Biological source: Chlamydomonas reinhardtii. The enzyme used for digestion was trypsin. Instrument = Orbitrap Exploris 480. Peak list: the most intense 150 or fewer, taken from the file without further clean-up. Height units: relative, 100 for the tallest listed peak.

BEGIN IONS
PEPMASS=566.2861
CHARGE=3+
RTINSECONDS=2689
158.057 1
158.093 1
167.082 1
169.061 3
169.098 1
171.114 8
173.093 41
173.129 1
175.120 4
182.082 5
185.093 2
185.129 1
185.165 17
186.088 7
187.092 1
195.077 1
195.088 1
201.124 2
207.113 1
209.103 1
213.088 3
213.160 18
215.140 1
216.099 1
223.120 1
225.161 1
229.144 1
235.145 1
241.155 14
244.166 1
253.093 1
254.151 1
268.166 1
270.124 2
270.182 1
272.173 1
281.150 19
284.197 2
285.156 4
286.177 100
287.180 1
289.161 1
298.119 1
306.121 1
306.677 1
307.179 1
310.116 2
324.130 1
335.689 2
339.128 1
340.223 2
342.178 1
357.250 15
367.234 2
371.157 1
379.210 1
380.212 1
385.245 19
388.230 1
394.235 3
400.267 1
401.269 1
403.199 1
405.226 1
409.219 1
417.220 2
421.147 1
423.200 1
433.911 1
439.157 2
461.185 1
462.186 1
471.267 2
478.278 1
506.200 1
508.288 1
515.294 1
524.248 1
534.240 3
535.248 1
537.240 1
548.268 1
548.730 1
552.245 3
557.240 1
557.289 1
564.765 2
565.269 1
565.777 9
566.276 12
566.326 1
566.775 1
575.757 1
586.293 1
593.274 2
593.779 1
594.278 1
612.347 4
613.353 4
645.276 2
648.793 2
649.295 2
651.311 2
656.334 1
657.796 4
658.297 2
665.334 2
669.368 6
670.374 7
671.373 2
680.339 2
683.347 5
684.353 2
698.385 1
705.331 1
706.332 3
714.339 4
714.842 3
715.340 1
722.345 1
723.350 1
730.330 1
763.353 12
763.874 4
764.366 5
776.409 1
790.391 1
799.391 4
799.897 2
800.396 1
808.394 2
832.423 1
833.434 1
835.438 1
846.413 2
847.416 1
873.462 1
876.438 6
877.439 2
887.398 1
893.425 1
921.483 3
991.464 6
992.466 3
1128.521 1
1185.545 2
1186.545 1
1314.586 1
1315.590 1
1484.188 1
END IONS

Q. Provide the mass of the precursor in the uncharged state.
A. It comes to 1695.836 Da, via (m/z − 1.00728) × 3.

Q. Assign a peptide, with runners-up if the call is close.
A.
* VAVIEGHDIGGTC[+57.0215]VNR, probability 99%

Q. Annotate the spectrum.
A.
  158.093 y1-NH3
  171.114 b2
  175.120 y1
  270.182 b3
  289.161 y2
  388.230 y3
  593.274 y11^2
  593.779 y11^2 M+1
  594.278 y11^2 M+2
  648.793 y12-H2O^2
  649.295 y12-H2O^2 M+1
  657.796 y12^2
  658.297 y12^2 M+1
  705.331 y13-H2O^2
  706.332 y6
  714.339 y13^2
  714.842 y13^2 M+1
  715.340 y13^2 M+2
  763.353 y7
  763.874 y14^2
  790.391 y15-H2O^2
  799.391 y15^2
  799.897 y15^2 M+1
  800.396 y15^2 M+2
  876.438 y8
  877.439 y8 M+1
  991.464 y9
  992.466 y9 M+1
  1128.521 y10
  1185.545 y11
  1186.545 y11 M+1
  1314.586 y12
  1315.590 y12 M+1

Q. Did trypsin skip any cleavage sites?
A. None were missed.

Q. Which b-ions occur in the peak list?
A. b2 and b3.

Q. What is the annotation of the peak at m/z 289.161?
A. The signal at m/z 289.161 corresponds to y2, namely the last 2 residues (NR), charge 1+.